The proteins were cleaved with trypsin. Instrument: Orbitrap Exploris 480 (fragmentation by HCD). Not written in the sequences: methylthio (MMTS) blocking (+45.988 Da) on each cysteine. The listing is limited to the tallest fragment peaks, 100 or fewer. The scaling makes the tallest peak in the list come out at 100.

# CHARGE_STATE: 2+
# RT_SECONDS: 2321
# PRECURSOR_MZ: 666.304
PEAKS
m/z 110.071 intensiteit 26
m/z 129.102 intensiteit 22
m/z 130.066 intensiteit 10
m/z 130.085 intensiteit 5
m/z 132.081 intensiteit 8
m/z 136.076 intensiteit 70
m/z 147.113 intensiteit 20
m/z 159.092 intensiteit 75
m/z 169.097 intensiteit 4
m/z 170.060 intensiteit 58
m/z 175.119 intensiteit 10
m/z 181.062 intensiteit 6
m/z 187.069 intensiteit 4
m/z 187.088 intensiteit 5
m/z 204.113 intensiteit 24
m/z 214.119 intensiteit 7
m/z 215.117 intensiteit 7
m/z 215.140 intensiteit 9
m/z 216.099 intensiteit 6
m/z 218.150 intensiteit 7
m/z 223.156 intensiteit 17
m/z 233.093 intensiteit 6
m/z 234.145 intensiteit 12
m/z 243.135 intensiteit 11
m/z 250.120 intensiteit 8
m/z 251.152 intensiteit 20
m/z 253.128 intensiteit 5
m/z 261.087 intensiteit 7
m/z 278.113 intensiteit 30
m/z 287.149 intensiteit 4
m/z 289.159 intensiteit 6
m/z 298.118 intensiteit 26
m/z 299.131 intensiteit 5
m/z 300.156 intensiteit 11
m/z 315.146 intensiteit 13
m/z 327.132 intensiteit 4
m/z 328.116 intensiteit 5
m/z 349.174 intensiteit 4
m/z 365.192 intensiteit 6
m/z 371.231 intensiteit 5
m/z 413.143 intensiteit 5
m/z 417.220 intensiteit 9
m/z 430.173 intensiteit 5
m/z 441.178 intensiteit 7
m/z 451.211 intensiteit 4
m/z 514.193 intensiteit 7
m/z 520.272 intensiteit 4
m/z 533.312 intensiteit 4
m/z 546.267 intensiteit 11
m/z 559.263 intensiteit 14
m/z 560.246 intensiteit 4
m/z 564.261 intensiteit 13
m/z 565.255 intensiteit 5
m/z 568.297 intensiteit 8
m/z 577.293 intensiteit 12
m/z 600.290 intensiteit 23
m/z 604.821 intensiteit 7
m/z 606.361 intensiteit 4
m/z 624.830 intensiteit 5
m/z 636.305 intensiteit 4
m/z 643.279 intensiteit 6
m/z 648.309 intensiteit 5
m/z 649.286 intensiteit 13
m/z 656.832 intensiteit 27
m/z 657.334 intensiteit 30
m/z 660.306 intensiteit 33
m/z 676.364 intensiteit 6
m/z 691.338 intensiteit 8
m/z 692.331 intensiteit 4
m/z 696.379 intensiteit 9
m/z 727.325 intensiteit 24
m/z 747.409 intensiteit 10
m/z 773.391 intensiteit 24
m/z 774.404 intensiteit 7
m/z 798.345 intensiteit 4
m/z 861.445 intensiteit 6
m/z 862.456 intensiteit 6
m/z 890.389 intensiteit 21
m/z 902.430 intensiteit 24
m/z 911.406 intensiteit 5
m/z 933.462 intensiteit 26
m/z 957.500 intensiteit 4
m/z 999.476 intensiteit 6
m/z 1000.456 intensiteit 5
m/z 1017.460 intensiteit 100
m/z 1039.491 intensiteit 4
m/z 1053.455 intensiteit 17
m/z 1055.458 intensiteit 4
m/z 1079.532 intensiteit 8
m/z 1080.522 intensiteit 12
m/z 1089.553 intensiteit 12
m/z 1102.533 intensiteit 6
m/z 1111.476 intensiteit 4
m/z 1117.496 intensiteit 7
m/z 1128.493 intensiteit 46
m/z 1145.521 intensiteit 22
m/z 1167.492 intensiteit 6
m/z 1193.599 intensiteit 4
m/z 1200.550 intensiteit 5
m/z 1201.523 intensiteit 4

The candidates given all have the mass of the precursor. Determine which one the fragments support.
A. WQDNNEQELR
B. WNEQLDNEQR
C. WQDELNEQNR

C
Matched b and y fragment ions: 6 for A, 5 for B and 11 for C.

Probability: 0.99
Peak assignments: imm W = 159.09, y1 = 175.12, a2 = 287.15, y2 = 289.16, b2-NH3 = 298.12, b2 = 315.15, b3-NH3 = 413.14, y3 = 417.22, b3 = 430.17, y4 = 546.27, y9-H2O 2+ = 564.26, y5-NH3 = 643.28, y5 = 660.31, y6 = 773.39, y7 = 902.43, y8 = 1017.46, y9-NH3 = 1128.49, y9 = 1145.52
Further peaks fit a co-eluting peptide: YNYYYNTDSK (2+, m/z 665.79): y1 = 147.11, y2 = 234.15, b2 = 278.11, y3 = 349.17, b3 = 441.18, y6 = 727.33, y7 = 890.39, y8 = 1053.46, y9 = 1167.49